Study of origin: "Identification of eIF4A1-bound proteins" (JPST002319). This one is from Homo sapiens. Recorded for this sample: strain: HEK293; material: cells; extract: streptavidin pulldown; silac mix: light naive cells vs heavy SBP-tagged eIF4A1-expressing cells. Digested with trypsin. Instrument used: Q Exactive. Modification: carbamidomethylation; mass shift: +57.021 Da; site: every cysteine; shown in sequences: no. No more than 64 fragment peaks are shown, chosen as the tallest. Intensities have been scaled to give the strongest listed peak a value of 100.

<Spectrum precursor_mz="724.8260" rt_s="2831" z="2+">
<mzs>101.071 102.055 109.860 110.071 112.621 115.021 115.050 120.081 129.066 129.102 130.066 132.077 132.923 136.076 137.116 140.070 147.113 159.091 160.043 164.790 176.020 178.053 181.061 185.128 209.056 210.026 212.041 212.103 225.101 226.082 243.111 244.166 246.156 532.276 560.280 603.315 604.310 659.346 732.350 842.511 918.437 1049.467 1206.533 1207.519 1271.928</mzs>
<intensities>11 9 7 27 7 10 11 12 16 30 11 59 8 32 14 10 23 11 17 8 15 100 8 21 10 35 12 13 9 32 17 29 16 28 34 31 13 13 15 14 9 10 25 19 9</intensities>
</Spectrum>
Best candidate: NQGGSSWEAPYSR[Label:13C(6)15N(4)]
Probability: 99%
PTMs: a heavy SILAC label on R13
Elemental formula: C55[13C]6H87N15[15N]4O22
Monoisotopic mass: 1447.6356 Da
Matched intensity: 29%
Bond coverage: 6 of 12
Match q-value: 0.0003
Protein: DBIRD complex subunit ZNF326 (ZNF326, Q5BKZ1)
Taxon: Homo sapiens
Precursor neutral mass: 1447.637 Da
Order not fixed by the main ion series: N1-Q2, G3-S6, P10-S12
Fragment assignments: {"imm(Y)": 136.076, "b2-NH3+": 226.082, "y5+": 603.315, "y4+": 532.276, "y11+": 1206.533, "y1+": 185.128, "b2+": 243.111, "y6+": 732.350, "imm(Q)": 101.071, "imm(W)": 159.091, "imm(E)": 102.055, "y7+": 918.437, "b2-H2O+": 225.101}